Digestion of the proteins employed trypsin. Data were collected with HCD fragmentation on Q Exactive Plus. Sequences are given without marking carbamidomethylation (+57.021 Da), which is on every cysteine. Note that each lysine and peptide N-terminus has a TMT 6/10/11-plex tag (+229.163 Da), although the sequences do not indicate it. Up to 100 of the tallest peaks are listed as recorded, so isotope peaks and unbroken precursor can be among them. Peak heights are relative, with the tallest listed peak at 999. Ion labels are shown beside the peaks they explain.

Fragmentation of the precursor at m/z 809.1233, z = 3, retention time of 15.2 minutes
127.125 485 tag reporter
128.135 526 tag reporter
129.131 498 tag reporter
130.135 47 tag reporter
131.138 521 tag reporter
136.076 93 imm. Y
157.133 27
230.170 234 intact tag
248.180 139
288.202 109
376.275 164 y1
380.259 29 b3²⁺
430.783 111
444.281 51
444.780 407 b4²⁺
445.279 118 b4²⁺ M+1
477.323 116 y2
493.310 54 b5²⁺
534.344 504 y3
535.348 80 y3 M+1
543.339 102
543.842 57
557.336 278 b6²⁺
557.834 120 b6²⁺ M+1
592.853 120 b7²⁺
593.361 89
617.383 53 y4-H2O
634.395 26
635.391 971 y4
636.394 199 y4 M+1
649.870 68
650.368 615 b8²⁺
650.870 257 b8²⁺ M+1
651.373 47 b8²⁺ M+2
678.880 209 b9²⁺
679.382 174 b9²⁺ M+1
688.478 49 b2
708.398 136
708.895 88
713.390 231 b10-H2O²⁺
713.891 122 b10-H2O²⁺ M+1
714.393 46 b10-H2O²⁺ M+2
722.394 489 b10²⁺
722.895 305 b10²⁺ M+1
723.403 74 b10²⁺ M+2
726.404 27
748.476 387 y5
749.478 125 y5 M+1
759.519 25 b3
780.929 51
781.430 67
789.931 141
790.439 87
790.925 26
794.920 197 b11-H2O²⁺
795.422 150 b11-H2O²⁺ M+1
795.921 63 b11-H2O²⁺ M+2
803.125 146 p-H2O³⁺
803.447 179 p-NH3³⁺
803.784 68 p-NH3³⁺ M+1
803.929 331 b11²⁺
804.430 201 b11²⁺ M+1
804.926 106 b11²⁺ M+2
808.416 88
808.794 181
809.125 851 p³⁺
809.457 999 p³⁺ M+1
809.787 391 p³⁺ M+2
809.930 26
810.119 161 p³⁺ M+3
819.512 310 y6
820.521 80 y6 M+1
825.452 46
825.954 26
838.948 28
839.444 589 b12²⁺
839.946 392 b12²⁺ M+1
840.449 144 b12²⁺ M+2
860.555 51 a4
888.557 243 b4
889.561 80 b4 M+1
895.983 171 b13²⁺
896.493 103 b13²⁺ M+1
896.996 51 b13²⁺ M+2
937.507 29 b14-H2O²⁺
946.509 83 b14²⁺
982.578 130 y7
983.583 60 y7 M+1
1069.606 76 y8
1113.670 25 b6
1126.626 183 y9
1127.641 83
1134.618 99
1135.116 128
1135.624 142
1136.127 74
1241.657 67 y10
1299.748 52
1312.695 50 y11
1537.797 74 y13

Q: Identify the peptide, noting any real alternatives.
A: TKAEPQADGSYAITGTK
Posterior probability: 99%

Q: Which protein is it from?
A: 3-methylmercaptopropionyl-CoA dehydrogenase (D0Y83_10570, A0A5P6NC73), residues 179 to 195 (other genes whose proteins hold it: 1).

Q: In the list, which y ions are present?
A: y1, y2, y3, y4, y5, y6, y7, y8, y9, y10, y11 and y13.